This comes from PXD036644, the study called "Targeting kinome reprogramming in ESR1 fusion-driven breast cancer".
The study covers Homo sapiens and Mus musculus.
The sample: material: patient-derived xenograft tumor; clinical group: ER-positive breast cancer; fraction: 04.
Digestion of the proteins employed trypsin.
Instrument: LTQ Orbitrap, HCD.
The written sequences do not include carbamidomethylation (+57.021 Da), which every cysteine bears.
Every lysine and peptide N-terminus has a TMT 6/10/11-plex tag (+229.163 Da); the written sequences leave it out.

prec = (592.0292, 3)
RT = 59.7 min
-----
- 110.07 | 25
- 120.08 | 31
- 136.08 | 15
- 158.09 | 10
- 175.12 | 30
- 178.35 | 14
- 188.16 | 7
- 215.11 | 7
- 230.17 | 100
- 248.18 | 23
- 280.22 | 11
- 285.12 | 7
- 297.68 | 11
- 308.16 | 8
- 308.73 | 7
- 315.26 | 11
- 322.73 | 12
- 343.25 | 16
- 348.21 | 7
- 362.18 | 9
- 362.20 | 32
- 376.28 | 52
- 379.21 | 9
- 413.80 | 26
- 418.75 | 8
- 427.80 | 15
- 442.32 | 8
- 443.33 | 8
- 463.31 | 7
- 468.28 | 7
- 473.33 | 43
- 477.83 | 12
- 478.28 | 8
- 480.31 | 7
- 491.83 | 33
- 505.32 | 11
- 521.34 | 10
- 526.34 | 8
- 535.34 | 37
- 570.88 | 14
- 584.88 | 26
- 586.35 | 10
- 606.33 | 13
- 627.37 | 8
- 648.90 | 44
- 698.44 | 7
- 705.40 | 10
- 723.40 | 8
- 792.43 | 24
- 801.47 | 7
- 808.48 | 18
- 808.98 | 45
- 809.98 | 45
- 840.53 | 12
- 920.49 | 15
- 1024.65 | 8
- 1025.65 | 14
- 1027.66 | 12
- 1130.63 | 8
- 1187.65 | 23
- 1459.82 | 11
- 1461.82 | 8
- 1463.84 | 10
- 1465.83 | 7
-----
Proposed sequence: KGPLQSVQVFGR (confidence 99%)
Modifications: only the fixed ones
Chemical formula: C75[13C]8H138N20[15N]2O20
Monoisotopic mass: 1773.0667 Da
Mass error: -0.5 ppm
Intensity explained: 44%
Observed mass: 1773.066 Da
Cleavage: one end was not made by the enzyme
Residues whose order the peaks leave open: P3-L4, F10-G11
Peak identities:
-----
- 110.07 | 25 (unassigned)
- 120.08 | 31 (imm F)
- 136.08 | 15 (unassigned)
- 158.09 | 10 (y1-NH3)
- 175.12 | 30 (y1)
- 178.35 | 14 (unassigned)
- 188.16 | 7 (unassigned)
- 215.11 | 7 (y2-NH3)
- 230.17 | 100 (cleaved tag)
- 248.18 | 23 (unassigned)
- 280.22 | 11 (unassigned)
- 285.12 | 7 (unassigned)
- 297.68 | 11 (unassigned)
- 308.16 | 8 (unassigned)
- 308.73 | 7 (unassigned)
- 315.26 | 11 (unassigned)
- 322.73 | 12 (b2++)
- 343.25 | 16 (unassigned)
- 348.21 | 7 (unassigned)
- 362.18 | 9 (y3-NH3)
- 362.20 | 32 (unassigned)
- 376.28 | 52 (unassigned)
- 379.21 | 9 (y3)
- 413.80 | 26 (unassigned)
- 418.75 | 8 (unassigned)
- 427.80 | 15 (b4++)
- 442.32 | 8 (unassigned)
- 443.33 | 8 (unassigned)
- 463.31 | 7 (unassigned)
- 468.28 | 7 (unassigned)
- 473.33 | 43 (unassigned)
- 477.83 | 12 (unassigned)
- 478.28 | 8 (y4)
- 480.31 | 7 (unassigned)
- 491.83 | 33 (b5++)
- 505.32 | 11 (unassigned)
- 521.34 | 10 (unassigned)
- 526.34 | 8 (b6-H2O++)
- 535.34 | 37 (b6++)
- 570.88 | 14 (unassigned)
- 584.88 | 26 (b7++)
- 586.35 | 10 (precursor-NH3+++)
- 606.33 | 13 (y5)
- 627.37 | 8 (unassigned)
- 648.90 | 44 (b8++)
- 698.44 | 7 (b9++)
- 705.40 | 10 (y6)
- 723.40 | 8 (unassigned)
- 792.43 | 24 (y7)
- 801.47 | 7 (unassigned)
- 808.48 | 18 (unassigned)
- 808.98 | 45 (unassigned)
- 809.98 | 45 (unassigned)
- 840.53 | 12 (unassigned)
- 920.49 | 15 (y8)
- 1024.65 | 8 (unassigned)
- 1025.65 | 14 (unassigned)
- 1027.66 | 12 (unassigned)
- 1130.63 | 8 (y10)
- 1187.65 | 23 (y11)
- 1459.82 | 11 (unassigned)
- 1461.82 | 8 (unassigned)
- 1463.84 | 10 (unassigned)
- 1465.83 | 7 (unassigned)
-----